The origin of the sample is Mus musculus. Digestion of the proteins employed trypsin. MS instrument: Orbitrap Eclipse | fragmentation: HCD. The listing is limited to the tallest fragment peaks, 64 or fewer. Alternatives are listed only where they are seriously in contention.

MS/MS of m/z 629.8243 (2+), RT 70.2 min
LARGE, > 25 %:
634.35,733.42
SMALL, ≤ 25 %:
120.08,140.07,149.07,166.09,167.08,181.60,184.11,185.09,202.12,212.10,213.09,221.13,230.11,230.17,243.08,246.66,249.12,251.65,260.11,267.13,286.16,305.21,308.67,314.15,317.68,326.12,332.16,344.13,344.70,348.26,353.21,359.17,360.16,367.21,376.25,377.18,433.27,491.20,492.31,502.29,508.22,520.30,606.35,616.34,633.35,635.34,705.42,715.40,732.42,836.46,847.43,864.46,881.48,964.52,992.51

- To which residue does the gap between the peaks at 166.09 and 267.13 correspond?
  Subtraction gives 101.04, which matches the residue mass of threonine (T) (101.05).

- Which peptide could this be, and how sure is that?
  (+304.21)-AGSNVMQTF
Match confidence: 99%
Lower-ranked matches: none in contention

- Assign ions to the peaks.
  y1 at 166.09 | y2 at 267.13 | b1 at 376.25 | b2 at 433.27 | b3 at 520.30 | b4 at 634.35 | b5 at 733.42 | b6 at 864.46 | b7 at 992.51 | y2-18 at 249.12 | y3-18 at 377.18 | y4-18 at 508.22 | b3-18 at 502.29 | b4-18 at 616.34 | b5-18 at 715.40 | b6-17 at 847.43 | a1 at 348.26 | a3 at 492.31 | a4 at 606.35 | a5 at 705.42 | a6 at 836.46 | a7 at 964.52 | int QT-28 at 202.12 | int QT-18 at 212.10 | int QT at 230.11 | int MQ at 260.11 | int VMQ at 359.17 | imm. F at 120.08 | whole tag at 305.21

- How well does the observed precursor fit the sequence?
  The expected m/z is 629.8247, making the error -0.6 ppm.

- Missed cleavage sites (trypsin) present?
  Zero.

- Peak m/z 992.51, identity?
  The peak at m/z 992.51 is the ion b7, which here means the first 7 residues (AGSNVMQ), charge 1+.